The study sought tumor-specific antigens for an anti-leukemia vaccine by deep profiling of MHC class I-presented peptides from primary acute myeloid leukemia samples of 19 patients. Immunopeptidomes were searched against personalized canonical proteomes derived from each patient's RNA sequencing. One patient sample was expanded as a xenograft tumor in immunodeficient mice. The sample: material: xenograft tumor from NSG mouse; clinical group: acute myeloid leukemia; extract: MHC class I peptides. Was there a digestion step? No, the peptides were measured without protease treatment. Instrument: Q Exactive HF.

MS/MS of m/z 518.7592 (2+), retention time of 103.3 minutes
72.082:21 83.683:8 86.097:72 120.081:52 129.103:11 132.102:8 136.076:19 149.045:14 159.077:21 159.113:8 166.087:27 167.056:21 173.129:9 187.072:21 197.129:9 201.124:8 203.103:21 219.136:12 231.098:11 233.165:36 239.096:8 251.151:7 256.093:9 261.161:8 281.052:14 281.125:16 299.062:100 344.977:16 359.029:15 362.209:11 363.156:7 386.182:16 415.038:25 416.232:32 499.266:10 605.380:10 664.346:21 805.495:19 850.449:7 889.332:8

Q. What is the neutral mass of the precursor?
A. The calculation (m/z − 1.00728) × 2 returns 1035.504 Da.

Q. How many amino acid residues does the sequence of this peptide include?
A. Residues: 9.

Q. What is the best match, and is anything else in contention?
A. GESVTFHLF (99%)

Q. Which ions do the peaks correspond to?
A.
ion	m/z
y1	166.087
y3	416.232
y5	664.346
y7	850.449
b2	187.072
y2-H2O	261.161
b3-H2O	256.093
a2	159.077
internal-TFH	386.182
internal-TFHL	499.266
Imm-V	72.082
Imm-L/I	86.097
Imm-F	120.081

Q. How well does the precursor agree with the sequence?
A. Computed m/z 518.7585, giving +1.3 ppm error.